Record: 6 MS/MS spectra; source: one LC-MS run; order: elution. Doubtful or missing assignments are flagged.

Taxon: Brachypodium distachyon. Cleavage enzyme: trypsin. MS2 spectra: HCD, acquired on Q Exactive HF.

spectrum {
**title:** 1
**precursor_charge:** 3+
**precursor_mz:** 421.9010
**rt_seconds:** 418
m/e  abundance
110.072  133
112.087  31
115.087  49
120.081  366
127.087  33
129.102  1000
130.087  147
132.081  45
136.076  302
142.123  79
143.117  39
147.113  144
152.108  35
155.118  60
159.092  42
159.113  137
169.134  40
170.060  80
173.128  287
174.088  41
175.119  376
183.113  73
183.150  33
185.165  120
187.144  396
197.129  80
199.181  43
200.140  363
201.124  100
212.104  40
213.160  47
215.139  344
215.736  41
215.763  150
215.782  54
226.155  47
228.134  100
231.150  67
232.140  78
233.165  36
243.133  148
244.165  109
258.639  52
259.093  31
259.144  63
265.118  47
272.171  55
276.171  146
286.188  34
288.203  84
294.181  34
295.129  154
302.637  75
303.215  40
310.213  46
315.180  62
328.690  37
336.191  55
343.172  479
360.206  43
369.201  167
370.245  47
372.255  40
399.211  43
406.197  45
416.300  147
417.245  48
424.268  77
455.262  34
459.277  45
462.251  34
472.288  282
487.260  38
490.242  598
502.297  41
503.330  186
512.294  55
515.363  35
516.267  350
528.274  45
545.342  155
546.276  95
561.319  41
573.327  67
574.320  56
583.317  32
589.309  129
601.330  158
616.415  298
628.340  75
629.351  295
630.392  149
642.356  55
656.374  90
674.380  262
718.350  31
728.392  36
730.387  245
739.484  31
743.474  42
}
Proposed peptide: RADFVEEIRK picked at isotope +1 99%
Marked peaks: 129.10 = y1-H2O, 490.24 = b4, 343.17 = b3, 120.08 = Imm-F, 200.14 = y3-NH3^2+, 674.38 = y5, 545.34 = y4, 130.09 = y1-NH3, 416.30 = y3, 147.11 = y1, 589.31 = b5, 656.37 = y5-H2O, 315.18 = a3, 528.27 = internal-EEIR, 303.22 = y2, 328.69 = y5-H2O^2+, 152.11 = y2^2+, 286.19 = y2-NH3, 718.35 = b6, 112.09 = Imm-R-NH3

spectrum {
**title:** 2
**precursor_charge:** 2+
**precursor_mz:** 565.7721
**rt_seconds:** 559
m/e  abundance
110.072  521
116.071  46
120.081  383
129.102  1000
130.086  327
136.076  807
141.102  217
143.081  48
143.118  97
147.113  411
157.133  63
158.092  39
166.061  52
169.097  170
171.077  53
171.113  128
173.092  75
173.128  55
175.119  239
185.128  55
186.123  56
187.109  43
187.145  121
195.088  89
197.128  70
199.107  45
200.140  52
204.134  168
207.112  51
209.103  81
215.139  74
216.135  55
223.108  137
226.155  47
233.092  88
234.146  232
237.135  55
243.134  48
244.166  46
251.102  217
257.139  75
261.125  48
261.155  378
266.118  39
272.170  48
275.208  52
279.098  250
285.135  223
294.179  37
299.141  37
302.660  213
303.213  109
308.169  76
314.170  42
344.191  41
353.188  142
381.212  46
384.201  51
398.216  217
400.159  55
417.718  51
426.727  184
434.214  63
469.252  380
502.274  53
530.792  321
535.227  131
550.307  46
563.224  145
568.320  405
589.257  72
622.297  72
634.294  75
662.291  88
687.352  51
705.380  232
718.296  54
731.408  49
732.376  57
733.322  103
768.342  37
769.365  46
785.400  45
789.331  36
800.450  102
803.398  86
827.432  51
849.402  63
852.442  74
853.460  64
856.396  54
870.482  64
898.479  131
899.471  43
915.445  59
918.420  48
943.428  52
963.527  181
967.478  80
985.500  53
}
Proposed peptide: YDFHVAHGGK 99%
Marked peaks: 129.10 = y1-H2O, 136.08 = Imm-Y, 110.07 = Imm-H, 147.11 = y1, 568.32 = y6, 120.08 = Imm-F, 469.25 = y5, 261.16 = y3, 130.09 = y1-NH3, 279.10 = b2, 705.38 = y7, 285.14 = internal-FH, 251.10 = a2, 398.22 = y4, 426.73 = y8^2+, 204.13 = y2, 563.22 = b4, 353.19 = y7^2+, 535.23 = a4, 171.11 = internal-VA, 733.32 = b6, 143.12 = internal-VA-CO, 195.09 = internal-HG, 662.29 = b5, 209.10 = internal-AH, 967.48 = y9, 308.17 = internal-HVA, 634.29 = a5, 257.14 = internal-FH-CO, 852.44 = y8, 186.12 = y2-H2O, 400.16 = internal-DFH, 237.14 = internal-HV, 384.20 = internal-FHV, 187.11 = y2-NH3

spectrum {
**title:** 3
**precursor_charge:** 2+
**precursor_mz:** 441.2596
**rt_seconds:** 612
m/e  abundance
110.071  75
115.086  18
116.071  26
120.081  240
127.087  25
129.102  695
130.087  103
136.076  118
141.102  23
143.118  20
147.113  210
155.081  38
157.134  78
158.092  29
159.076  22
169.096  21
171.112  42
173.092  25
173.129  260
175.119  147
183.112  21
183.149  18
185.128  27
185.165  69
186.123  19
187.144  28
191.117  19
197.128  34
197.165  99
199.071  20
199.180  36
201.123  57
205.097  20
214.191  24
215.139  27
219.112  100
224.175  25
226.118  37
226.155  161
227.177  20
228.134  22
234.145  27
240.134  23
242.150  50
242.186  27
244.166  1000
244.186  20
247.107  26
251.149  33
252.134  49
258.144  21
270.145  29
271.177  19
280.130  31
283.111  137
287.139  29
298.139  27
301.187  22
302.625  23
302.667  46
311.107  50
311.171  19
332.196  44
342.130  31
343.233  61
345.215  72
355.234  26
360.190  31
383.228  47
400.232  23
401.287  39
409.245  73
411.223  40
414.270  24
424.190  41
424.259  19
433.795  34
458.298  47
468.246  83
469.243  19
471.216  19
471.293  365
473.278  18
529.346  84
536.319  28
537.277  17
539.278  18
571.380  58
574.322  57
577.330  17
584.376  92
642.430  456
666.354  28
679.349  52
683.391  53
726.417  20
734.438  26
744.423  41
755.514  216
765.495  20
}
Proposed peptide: ES(-18.01)VIGAVPK 60%; alternatively E(-18.01)SVIGAVPK 30%
Marked peaks for the first candidate: 244.17 = y2, 129.10 = y1-H2O, 471.29 = y5, 147.11 = y1, 226.16 = y2-H2O, 130.09 = y1-NH3, 584.38 = y6, 468.25 = b5, 343.23 = y3, 242.15 = internal-IGA, 383.23 = a4, 411.22 = b4, 280.13 = b3-H2O, 270.15 = a3, 298.14 = b3, 414.27 = y4, 228.13 = internal-GAV, 199.07 = b2, 539.28 = b6

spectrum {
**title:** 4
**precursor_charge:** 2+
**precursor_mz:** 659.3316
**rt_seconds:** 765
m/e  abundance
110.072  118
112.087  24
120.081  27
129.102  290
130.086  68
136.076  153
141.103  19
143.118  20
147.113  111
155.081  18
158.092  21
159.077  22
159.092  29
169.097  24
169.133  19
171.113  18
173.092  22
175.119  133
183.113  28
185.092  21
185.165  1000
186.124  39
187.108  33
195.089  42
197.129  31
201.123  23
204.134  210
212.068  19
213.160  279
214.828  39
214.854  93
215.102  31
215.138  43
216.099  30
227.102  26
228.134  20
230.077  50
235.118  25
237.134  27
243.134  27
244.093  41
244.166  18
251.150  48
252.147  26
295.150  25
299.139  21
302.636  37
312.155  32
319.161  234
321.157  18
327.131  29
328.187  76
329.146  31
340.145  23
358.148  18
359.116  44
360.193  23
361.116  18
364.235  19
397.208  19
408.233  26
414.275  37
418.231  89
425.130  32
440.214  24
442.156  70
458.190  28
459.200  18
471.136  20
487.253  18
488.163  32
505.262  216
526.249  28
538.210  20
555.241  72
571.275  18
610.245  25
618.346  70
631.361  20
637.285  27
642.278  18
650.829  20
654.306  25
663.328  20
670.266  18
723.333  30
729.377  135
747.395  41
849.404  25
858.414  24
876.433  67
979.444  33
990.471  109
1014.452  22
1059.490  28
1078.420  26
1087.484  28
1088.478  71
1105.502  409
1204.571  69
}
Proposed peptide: IVDNET(+27.99)ISVDGK 90%
Marked peaks: 185.17 = a2, 1105.50 = y10, 129.10 = y1-H2O, 213.16 = b2, 319.16 = y3, 505.26 = y5, 204.13 = y2, 729.38 = y7-H2O, 147.11 = y1, 990.47 = y9, 418.23 = y4, 328.19 = b3, 1088.48 = y10-NH3, 618.35 = y6, 1204.57 = y11, 130.09 = y1-NH3, 876.43 = y8, 230.08 = internal-DN, 215.14 = internal-T(+27.99)I-CO, 244.09 = internal-NE, 747.40 = y7, 186.12 = y2-H2O, 187.11 = y2-NH3, 488.16 = internal-DNET(+27.99), 329.15 = internal-VDN, 215.10 = internal-VD, 216.10 = internal-NE-CO, 183.11 = internal-IS-H2O, 1087.48 = y10-H2O, 458.19 = internal-VDNE, 243.13 = internal-T(+27.99)I, 858.41 = y8-H2O, 201.12 = internal-IS, 487.25 = y5-H2O, 571.28 = b5

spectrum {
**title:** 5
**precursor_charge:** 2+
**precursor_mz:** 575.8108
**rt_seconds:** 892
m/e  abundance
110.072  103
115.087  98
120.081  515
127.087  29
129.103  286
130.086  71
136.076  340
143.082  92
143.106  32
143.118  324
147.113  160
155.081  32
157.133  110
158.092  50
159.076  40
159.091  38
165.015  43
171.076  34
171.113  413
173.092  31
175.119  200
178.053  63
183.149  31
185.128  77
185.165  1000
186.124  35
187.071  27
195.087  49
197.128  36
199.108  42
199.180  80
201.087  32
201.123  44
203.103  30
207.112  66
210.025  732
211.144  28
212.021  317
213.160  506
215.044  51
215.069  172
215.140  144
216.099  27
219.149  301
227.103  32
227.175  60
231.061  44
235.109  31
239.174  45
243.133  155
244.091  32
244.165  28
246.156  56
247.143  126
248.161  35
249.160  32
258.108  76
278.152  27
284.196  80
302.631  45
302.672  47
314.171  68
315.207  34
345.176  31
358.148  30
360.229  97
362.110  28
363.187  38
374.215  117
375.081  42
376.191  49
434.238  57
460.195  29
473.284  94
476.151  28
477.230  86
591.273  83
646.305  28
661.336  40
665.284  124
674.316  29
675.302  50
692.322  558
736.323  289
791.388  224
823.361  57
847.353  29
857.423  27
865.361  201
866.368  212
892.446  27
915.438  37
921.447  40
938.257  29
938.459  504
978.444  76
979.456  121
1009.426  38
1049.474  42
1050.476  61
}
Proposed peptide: LVFVTNNS(+27.99)TK 85%
Marked peaks: 185.17 = a2, 692.32 = y6, 120.08 = Imm-F, 213.16 = b2, 938.46 = y8, 129.10 = y1-H2O, 791.39 = y7, 147.11 = y1, 360.23 = b3, 477.23 = y4, 591.27 = y5, 130.09 = y1-NH3, 363.19 = y3, 248.16 = y2, 345.18 = y3-H2O, 674.32 = y6-H2O

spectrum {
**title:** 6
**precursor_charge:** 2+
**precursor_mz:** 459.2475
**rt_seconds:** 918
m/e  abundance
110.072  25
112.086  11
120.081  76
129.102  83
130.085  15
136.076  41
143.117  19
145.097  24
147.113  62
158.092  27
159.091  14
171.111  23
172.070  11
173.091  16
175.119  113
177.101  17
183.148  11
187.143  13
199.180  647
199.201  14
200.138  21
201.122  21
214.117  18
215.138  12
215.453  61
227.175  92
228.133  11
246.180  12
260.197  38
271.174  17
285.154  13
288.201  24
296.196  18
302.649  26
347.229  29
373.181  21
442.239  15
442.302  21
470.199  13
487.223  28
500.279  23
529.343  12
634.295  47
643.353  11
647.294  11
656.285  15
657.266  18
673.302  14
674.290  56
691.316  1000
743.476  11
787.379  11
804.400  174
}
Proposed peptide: IIGFD(-18.01)NTR 85%
Marked peaks: 691.32 = y6, 199.18 = a2, 804.40 = y7, 175.12 = y1, 227.18 = b2, 120.08 = Imm-F, 674.29 = y6-NH3, 634.30 = y5, 487.22 = y4, 158.09 = y1-NH3, 171.11 = internal-IG, 373.18 = y3-NH3, 143.12 = internal-IG-CO, 673.30 = y6-H2O, 470.20 = y4-NH3, 112.09 = Imm-R-NH3, 787.38 = y7-NH3